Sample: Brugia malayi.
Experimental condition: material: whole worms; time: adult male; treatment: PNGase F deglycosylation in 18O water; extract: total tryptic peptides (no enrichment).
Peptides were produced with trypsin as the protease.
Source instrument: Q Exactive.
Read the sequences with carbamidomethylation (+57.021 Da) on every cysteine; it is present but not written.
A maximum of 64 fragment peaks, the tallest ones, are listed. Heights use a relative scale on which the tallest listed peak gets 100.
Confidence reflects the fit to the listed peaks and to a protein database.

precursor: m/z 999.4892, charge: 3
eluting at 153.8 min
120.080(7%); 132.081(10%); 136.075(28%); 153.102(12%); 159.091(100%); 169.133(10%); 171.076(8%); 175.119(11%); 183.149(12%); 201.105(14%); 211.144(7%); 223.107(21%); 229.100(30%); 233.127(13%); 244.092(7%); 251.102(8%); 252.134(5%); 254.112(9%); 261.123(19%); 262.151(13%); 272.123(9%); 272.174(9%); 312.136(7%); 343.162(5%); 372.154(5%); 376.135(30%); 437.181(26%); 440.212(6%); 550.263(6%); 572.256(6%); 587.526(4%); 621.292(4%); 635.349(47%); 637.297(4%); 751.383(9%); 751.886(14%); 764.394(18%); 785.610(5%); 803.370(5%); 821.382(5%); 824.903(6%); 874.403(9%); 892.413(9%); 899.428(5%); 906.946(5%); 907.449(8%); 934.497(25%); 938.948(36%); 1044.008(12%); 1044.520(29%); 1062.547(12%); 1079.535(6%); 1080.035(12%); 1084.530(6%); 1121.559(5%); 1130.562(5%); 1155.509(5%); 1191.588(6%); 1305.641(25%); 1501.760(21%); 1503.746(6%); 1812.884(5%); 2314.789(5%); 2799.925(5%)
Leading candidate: SYWLSTTAPIPMM(ox)PVNEQGIEPYISR
Certainty: fairly confident
Other candidates: SYWLSTTAPIPM(ox)MPVNEQGIEPYISR, doubtful
Calculated monoisotopic mass: 2995.4460 Da | Share of listed intensity explained: 77% | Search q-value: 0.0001 | Measured neutral mass: 2995.446 Da | Order taken from the database: S1-Y2, P9-I10, P11-M12, P14-V15, G19-I20, P22-I24
Peak labels for the leading candidate:
136.075  immonium Y
159.091  immonium W
175.119  y1+
183.149  int. PI-CO
201.105  int. PM-CO
211.144  int. PI
223.107  a2+
229.100  int. PM
233.127  int. PY-CO
244.092  int. NE
251.102  b2+
261.123  int. PY
262.151  y2+
343.162  int. VNE
376.135  int. PMM(ox)
437.181  b3+
440.212  int. PVNE
550.263  b4+
572.256  int. PMM(ox)PV
635.349  y5+
637.297  b5+
751.383  y13++
751.886  y13++ iso1
764.394  y6+
821.382  b7-H2O+
824.903  y14++
892.413  b8-H2O+
906.946  y16-CH4SO++
907.449  y16-CH4SO++ iso1
934.497  y8+
938.948  y16++
1044.008  y18++
1062.547  y9+
1079.535  y19++
1080.035  y19++ iso1
1191.588  y10+
1305.641  y11+
1501.760  y13+
1812.884  y16-CH4SO+